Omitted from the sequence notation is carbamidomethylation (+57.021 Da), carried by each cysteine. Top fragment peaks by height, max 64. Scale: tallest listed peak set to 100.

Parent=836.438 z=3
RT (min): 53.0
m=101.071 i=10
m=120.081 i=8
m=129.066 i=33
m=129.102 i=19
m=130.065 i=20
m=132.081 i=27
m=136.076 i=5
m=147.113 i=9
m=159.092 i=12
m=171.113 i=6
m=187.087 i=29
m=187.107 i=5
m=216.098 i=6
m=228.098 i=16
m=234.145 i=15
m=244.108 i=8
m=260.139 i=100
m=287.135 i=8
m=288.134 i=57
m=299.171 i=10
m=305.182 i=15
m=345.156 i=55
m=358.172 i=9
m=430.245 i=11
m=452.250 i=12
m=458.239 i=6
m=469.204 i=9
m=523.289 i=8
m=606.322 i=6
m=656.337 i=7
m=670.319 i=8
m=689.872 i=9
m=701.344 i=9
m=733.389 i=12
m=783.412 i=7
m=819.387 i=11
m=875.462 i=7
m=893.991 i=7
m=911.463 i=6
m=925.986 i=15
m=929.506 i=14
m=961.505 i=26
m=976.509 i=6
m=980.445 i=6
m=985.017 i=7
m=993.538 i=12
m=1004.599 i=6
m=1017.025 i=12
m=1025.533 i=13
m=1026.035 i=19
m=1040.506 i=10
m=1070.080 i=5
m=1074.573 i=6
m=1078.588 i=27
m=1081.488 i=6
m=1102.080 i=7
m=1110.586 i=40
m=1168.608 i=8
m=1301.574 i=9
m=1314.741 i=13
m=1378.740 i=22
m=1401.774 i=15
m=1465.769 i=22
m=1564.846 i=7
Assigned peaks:
  260.139 a2
  288.134 b2
  345.156 b3
  1110.586 y21^2+
  1078.588 y21-CH4SO^2+
  961.505 y18^2+
  1465.769 y13
  1378.740 y12
  129.102 y1-H2O
  1026.035 y19^2+ isotope
  1401.774 y13-CH4SO
  305.182 y3
  925.986 y17^2+
  234.145 y2
  929.506 y18-CH4SO^2+
  1025.533 y19^2+
  1314.741 y12-CH4SO
  993.538 y19-CH4SO^2+
  159.092 W immonium
  733.389 y13^2+
  452.250 y4
  1017.025 y19-NH3^2+
  430.245 a4
  101.071 Q immonium
  1040.506 y9
  299.171 internal GLQ
  358.172 internal ATNA
  689.872 y12^2+
  147.113 y1
  120.081 F immonium
  1168.608 y10
  287.135 internal ATN
  523.289 y5
  670.319 y6
  244.108 internal WG
  893.991 y17-CH4SO^2+
  875.462 y16^2+
  1564.846 y14
  783.412 y7
  171.113 internal GL
  606.322 y6-CH4SO
  458.239 b4
  911.463 y8
  216.098 internal TN
  976.509 y9-CH4SO
  187.107 internal VS
Candidate peptides:
  TWGLQATNAVSPLKEQIM(+15.99)AFASK, firm
Modifications: oxidation on M18; Elemental formula: C112H179N29O34S; Intensity explained: 77%; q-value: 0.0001; Species: Homo sapiens; Neutral mass: 2506.292 Da; Order not shown by the fragments: T1-W2, N8-A9, P12-L13

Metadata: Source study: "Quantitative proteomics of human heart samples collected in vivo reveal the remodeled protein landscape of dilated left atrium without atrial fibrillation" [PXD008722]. The sample comes from Homo sapiens. Conditions of this sample: material: right atrium biopsy; clinical group: mitral valve regurgitation; fraction: 6. Cleavage enzyme: trypsin. Mass spectrometer: Q Exactive. Fragmentation method: HCD.